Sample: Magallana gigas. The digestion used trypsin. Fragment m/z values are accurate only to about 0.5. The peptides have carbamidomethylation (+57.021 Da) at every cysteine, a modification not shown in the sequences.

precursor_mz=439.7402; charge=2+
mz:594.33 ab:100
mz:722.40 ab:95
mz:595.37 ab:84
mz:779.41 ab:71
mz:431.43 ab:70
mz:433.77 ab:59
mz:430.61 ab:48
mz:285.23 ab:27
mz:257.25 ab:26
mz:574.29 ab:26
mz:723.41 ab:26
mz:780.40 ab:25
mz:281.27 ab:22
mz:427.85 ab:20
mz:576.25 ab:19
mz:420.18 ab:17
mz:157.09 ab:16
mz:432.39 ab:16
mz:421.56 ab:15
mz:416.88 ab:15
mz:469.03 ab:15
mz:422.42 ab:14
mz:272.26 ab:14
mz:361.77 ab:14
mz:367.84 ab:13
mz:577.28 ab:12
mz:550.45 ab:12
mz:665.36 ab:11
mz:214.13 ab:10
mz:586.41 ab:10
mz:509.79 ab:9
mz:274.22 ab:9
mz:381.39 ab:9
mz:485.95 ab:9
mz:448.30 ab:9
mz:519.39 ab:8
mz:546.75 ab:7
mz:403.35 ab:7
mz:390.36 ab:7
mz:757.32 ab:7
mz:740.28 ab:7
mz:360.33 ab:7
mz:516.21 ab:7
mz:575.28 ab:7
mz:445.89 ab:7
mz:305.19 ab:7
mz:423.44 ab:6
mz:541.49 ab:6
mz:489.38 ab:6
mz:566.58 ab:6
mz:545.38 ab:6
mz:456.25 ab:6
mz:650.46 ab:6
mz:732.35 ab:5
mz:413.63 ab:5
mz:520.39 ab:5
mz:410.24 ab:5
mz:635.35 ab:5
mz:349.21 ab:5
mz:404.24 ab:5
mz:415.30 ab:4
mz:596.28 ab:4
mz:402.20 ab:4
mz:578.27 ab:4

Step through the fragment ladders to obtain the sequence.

Precursor (2+) at m/z 439.7402: neutral mass 877.466 Da.

Take water plus a proton (19.018) as the start and read the y series from the C-terminus:
y ion 360.33: +341.31 = an unassigned stretch
y ion 594.33: +234.00 = a gap that could be A + Y, or F + S, or H + P, or M(+15.99) + S
y ion 665.36: +71.03 = A
y ion 722.40: +57.04 = G
y ion 779.41: +57.01 = G
Remaining mass between the last y ion and MH+: 99.06 = V

b series, reading in from the N-terminus, initial value a proton (1.007):
b ion 157.09: +156.08 = a gap that could be R, or G + V
b ion 214.13: +57.04 = G
b ion 285.23: +71.10 = A
b ion 448.30: +163.07 = Y
b ion 519.39: +71.09 = A
b ion 732.35: +212.96 = a gap that could be G + R, or N + V
Mass difference, last b ion to MH+ minus H2O: 128.11 = K/Q

These singly charged ions give only part of the sequence: VGGAYA<212.96>(K/Q).

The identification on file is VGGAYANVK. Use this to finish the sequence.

NV weighs 213.111, for the gap of 212.96.
Total: 877.466 Da calculated, 877.466 Da from the precursor.

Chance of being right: 99%
Peak identities:
360.33  y3
594.33  y5
665.36  y6
722.40  y7
361.77  y7^2
779.41  y8
390.36  y8^2
157.09  b2
214.13  b3
285.23  b4
448.30  b5
519.39  b6
732.35  b8
430.61  parent-H2O^2
723.41  y7 iso1
780.40  y8 iso1